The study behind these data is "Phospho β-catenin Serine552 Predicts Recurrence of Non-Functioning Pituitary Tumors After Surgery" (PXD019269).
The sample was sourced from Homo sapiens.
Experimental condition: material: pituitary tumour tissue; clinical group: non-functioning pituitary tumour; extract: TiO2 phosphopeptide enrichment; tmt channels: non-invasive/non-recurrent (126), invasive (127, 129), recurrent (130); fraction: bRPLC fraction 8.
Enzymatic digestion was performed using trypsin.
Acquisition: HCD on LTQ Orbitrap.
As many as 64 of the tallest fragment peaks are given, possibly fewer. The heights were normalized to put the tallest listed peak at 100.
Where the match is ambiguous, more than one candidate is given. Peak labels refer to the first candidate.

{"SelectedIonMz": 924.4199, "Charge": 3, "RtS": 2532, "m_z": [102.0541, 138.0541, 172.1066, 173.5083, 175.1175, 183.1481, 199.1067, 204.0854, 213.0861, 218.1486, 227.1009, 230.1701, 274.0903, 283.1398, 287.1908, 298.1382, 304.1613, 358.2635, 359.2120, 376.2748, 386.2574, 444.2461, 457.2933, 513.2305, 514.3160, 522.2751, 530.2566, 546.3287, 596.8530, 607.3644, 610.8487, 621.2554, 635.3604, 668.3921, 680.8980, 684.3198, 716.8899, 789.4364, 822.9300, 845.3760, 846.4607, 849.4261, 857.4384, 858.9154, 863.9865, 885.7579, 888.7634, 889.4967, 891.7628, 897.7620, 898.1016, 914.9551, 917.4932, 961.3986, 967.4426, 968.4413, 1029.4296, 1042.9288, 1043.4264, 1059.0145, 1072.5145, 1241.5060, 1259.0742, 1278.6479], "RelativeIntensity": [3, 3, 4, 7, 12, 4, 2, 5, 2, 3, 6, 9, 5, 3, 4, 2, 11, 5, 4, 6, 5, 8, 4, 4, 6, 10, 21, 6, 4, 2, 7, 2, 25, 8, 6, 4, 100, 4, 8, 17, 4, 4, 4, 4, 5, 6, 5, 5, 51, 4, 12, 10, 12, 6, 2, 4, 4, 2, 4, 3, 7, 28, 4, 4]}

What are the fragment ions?
y1 = 175.1175 | y2 = 304.1613 | y4 = 530.2566 | y6 = 845.3760 | b1 = 287.1908 | b2 = 386.2574 | b3 = 457.2933 | b4 = 514.3160 | b6 = 668.3921 | b10++ = 546.3287 | b11++ = 610.8487 | b13++ = 716.8899 | b15++ = 822.9300 | y4-NH3 = 513.2305 | y8-H3PO4 = 1029.4296 | y10-H3PO4 = 1241.5060 | y10-H3PO4++ = 621.2554 | y17-H2O++ = 1043.4264 | b16-H3PO4++ = 857.4384 | b17-H3PO4++ = 914.9551 | b19-H3PO4++ = 1072.5145 | a2 = 358.2635 | precursor-H3PO4+++ = 891.7628 | internal EP-CO = 199.1067 | internal PD = 213.0861 | internal EP = 227.1009 | internal AGPG = 283.1398 | immonium E = 102.0541 | tag ion = 230.1701

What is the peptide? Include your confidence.
- (+229.16)-GVAGPGPIGREPDPDS(+79.97)DWEPEER - 0.99

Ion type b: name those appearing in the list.
b1, b2, b3, b4, b6, b10, b11, b13 and b15.